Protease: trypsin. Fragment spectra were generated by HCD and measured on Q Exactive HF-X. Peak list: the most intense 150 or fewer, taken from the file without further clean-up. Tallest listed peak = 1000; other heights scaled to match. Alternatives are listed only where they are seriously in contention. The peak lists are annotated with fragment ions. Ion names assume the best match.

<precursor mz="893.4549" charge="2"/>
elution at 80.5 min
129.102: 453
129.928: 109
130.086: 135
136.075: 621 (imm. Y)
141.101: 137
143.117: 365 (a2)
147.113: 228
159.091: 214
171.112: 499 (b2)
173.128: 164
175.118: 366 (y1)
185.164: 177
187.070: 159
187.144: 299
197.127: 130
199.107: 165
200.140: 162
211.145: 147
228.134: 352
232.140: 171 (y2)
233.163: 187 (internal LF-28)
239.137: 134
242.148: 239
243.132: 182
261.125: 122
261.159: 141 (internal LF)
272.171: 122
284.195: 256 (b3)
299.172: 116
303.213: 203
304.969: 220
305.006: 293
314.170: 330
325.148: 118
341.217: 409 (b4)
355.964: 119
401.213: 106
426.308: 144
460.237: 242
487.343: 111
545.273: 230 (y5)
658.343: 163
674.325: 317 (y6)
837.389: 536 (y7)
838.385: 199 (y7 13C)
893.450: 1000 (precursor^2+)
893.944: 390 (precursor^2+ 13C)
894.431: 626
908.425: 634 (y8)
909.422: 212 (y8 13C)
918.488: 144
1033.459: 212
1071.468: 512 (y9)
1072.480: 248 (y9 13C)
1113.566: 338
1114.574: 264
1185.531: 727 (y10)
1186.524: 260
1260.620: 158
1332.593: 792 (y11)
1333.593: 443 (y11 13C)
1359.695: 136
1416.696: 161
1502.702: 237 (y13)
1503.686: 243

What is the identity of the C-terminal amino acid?
Arginine [R].

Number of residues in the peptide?
Number of residues: 16.

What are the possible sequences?
* AVLGLFNYAYEAQNGR: very high, 99%